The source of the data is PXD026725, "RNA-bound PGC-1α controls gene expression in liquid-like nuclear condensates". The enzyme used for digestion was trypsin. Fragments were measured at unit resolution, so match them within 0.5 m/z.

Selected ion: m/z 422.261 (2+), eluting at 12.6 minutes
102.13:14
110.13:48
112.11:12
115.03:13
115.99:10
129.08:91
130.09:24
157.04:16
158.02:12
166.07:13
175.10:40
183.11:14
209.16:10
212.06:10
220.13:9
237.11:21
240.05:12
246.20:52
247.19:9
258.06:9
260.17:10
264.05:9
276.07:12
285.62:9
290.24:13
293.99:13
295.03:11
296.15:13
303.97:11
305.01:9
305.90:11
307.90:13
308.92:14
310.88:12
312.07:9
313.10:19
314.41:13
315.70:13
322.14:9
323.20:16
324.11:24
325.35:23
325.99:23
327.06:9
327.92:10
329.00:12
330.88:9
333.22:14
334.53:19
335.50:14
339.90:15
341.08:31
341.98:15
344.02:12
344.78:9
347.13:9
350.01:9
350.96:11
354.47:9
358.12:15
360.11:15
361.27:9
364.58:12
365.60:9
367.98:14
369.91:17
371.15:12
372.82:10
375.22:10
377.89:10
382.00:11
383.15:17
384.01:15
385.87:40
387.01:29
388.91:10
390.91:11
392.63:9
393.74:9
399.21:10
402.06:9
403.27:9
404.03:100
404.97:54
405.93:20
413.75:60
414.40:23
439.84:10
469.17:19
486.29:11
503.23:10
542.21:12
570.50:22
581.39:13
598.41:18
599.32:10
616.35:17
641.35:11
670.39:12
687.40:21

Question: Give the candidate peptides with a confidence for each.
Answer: RALKEAR (prob. 0.99)

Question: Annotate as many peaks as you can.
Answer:
129.08,a1
175.10,y1
246.20,y2
323.20,b3-H2O
324.11,b3-NH3
341.08,b3
375.22,y3
469.17,b4
503.23,y4
616.35,y5
687.40,y6

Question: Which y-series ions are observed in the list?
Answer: y1, y2, y3, y4, y5 and y6.

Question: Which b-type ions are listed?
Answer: b3 and b4.

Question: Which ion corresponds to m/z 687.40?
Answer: The ion y6 accounts for m/z 687.40: the last 6 residues (ALKEAR), charge 1+.

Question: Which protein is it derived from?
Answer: NADH dehydrogenase [ubiquinone] 1 beta subcomplex subunit 7 (Ndufb7, Q9CR61), residues 115 to 121.